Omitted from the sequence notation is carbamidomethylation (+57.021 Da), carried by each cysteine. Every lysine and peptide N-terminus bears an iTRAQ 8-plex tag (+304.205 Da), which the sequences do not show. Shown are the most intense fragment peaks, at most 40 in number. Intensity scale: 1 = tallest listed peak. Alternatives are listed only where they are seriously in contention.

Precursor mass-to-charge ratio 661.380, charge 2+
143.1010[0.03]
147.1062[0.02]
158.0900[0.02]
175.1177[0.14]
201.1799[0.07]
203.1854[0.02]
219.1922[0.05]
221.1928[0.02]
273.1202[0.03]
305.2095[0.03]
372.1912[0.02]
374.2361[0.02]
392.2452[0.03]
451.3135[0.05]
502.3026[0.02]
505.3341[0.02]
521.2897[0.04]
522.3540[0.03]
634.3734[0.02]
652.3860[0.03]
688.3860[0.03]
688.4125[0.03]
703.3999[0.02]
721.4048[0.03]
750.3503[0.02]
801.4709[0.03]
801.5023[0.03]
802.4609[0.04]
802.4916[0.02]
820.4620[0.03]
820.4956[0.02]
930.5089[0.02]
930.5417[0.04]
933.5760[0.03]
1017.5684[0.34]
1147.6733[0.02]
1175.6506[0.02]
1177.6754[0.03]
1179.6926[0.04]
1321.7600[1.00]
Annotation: 158.0900 -> y1-NH3, 175.1177 -> y1, 273.1202 -> y2-NH3, 372.1912 -> y3-NH3, 392.2452 -> b1, 502.3026 -> y4, 521.2897 -> b2, 634.3734 -> b3, 652.3860 -> parent-H2O 2+, 688.3860 -> y6, 703.3999 -> b4-H2O, 721.4048 -> b4, 801.4709 -> y7, 802.4609 -> b5-H2O, 820.4620 -> b5, 930.5417 -> y8, 1147.6733 -> b8, 1321.7600 -> parent
Interpretation: SELSVLVDR
Confidence: 99%
Could also be: n/a
Calculated monoisotopic mass: 1320.7556 Da | Bond coverage: 6 of 8 | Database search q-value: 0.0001 | Precursor neutral mass: 1320.745 Da

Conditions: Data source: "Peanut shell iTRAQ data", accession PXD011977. Taxonomy: Arachis hypogaea. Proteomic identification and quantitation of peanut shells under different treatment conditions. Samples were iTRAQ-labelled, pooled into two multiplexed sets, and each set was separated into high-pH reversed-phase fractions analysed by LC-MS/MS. Sample details: run type: fraction series; material: shell; extract: high-pH reversed-phase peptide fraction; itraq channels: mixed treatment conditions. Proteins were digested with trypsin. Tandem mass spectra were obtained on TripleTOF 5600.